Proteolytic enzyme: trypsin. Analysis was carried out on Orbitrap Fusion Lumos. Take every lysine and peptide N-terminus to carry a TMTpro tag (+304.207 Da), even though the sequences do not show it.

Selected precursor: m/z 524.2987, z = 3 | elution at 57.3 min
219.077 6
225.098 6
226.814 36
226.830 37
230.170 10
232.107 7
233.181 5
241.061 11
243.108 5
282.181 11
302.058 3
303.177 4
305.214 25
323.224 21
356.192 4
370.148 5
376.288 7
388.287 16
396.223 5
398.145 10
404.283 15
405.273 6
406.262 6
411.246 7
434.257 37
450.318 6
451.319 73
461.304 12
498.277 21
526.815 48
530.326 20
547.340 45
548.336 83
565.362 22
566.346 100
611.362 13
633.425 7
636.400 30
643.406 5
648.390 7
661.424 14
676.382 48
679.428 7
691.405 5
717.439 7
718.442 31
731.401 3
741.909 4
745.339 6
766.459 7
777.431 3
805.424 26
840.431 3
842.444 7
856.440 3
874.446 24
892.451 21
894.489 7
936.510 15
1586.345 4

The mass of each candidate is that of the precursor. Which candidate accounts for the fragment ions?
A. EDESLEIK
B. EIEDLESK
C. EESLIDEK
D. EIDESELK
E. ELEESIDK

Answer E: ELEESIDK. Matched b and y ions: 2 for A, 4 for B, 2 for C, 3 for D and 9 for E.

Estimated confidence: almost certain
Marked peaks:
451.319  y1
566.346  y2
679.428  y3
766.459  y4
434.257  b1
547.340  b2
676.382  b3
805.424  b4
892.451  b5
548.336  y2-H2O
661.424  y3-H2O
874.446  b5-H2O
406.262  a1
648.390  a3
777.431  a4
305.214  tag ion